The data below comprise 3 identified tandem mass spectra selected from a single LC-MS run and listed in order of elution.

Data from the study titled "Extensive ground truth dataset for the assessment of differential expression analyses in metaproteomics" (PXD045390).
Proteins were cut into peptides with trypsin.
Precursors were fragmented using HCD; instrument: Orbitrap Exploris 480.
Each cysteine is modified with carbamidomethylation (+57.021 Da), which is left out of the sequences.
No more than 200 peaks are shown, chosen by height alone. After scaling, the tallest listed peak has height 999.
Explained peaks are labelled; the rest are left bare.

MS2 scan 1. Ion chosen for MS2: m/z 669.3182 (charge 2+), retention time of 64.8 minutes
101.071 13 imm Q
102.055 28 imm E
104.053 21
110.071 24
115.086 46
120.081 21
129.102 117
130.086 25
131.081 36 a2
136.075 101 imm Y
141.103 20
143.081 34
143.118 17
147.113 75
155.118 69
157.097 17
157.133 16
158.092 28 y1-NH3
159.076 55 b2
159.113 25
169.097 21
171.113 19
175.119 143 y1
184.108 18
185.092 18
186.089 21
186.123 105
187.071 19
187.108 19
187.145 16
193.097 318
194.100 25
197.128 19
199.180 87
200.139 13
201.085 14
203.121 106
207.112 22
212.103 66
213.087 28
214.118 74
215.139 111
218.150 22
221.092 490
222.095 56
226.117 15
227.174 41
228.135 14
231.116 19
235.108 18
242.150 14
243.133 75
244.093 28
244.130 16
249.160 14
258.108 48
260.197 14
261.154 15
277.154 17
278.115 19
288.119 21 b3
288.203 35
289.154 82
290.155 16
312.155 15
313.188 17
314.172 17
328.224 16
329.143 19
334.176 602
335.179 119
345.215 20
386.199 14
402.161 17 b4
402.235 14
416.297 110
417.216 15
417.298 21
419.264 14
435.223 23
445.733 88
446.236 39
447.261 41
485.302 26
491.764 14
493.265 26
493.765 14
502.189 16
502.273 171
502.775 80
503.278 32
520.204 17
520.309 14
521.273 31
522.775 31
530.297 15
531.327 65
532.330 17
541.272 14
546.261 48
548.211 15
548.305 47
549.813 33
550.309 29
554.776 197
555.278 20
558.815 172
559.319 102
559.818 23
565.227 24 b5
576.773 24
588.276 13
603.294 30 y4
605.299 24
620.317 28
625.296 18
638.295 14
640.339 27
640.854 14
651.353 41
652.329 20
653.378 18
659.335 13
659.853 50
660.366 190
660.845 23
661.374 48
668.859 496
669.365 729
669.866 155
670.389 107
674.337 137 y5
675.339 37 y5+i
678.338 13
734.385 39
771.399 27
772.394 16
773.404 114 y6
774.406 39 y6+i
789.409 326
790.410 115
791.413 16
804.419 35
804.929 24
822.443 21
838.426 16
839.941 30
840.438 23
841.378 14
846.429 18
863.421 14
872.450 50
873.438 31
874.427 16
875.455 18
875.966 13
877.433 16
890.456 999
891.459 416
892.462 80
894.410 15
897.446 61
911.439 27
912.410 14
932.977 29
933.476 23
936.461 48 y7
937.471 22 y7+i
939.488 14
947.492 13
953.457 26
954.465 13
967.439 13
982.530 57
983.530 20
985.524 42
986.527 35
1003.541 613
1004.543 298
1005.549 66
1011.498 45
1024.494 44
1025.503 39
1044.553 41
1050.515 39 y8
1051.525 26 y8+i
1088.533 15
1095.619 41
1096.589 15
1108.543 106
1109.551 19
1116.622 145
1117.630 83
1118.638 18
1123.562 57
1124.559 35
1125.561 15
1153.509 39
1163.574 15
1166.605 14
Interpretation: SAENYVANWQR [0.90]
Mass error: +4.4 ppm
Measured neutral mass: 1336.622 Da
Another precursor seems to contribute: GYLLTEEDKLR [z=2] - b2 at 221.09, y2 at 288.20, b3 at 334.18, y3 at 416.30, b4 at 447.26, y4 at 531.33, b5 at 548.31, y5 at 660.37, y6 at 789.41, y7 at 890.46, y8 at 1003.54, y9 at 1116.62

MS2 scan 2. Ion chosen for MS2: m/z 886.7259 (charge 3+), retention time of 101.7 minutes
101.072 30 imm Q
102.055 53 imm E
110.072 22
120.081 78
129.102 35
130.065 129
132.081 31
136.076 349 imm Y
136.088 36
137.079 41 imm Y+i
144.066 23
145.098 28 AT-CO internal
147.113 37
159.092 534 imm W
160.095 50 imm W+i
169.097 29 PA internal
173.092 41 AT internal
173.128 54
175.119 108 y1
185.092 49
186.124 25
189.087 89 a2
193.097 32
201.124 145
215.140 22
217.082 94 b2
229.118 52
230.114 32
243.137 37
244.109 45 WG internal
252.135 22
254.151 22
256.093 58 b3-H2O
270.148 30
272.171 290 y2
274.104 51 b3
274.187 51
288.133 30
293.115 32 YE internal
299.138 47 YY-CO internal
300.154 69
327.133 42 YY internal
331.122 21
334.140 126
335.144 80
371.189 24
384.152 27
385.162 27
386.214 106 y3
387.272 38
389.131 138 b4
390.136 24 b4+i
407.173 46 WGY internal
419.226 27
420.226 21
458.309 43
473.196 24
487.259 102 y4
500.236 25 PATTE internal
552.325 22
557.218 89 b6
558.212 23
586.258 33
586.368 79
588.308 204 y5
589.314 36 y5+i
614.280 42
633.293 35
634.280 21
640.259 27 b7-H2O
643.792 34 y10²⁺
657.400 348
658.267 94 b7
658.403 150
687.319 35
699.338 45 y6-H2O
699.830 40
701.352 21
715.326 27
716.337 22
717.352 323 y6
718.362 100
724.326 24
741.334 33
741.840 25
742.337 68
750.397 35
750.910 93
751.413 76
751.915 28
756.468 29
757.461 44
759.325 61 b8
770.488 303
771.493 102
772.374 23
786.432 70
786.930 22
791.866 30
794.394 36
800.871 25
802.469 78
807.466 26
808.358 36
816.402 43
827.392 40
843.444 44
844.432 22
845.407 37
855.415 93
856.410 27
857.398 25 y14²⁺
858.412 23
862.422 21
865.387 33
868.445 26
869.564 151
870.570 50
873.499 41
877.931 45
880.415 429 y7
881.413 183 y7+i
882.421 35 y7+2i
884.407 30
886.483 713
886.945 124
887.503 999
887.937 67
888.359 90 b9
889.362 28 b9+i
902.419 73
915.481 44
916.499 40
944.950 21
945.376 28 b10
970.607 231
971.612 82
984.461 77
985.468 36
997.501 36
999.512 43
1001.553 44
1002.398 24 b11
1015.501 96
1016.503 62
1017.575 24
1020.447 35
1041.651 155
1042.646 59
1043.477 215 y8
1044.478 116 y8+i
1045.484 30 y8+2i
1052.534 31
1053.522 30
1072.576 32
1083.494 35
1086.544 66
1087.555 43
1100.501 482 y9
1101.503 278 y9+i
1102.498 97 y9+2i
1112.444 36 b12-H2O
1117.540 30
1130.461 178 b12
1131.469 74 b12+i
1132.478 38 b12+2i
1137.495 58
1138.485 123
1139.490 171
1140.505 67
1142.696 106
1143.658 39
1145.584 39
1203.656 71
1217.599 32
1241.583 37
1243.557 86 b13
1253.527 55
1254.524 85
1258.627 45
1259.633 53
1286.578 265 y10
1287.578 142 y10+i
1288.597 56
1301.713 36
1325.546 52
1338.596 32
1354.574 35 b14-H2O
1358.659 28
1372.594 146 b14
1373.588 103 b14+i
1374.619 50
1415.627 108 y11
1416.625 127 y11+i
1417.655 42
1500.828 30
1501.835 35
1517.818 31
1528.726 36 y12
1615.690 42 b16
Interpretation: DTGDPATTEGGQIEWGYYETTNPR [0.99]
Mass error: +1.5 ppm
Measured neutral mass: 2657.156 Da

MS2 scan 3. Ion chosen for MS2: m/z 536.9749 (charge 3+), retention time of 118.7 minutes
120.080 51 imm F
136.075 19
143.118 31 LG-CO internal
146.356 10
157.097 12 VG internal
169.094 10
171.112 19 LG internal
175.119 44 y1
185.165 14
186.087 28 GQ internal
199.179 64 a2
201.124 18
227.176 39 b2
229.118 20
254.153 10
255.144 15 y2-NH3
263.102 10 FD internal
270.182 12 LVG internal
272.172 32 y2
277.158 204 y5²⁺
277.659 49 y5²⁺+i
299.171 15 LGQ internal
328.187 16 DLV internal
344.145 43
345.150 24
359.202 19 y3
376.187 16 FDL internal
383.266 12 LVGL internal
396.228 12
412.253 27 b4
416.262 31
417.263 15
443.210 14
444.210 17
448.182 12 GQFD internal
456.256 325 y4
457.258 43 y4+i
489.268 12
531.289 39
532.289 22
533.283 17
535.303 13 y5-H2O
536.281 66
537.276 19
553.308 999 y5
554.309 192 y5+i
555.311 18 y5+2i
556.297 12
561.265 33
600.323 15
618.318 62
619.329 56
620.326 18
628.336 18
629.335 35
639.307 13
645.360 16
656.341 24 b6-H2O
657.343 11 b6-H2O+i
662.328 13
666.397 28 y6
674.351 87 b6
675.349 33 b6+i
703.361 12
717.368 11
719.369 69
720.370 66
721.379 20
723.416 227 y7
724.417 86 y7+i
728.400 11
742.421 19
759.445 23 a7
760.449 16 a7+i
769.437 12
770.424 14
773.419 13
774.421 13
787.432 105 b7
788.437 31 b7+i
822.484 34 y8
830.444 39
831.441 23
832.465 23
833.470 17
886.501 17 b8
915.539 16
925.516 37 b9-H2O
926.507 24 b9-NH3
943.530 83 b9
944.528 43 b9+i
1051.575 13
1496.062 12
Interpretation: LLGQFDLVGLPPSPR [0.99]
Mass error: -0.4 ppm
Measured neutral mass: 1607.903 Da
Another precursor seems to contribute: IDDLVFAITSDAAVR [z=3] - b2 at 229.12, b3 at 344.15, y4 at 416.26, y5 at 531.29, b5 at 556.30, y6 at 618.32, b6 at 703.36, y7 at 719.37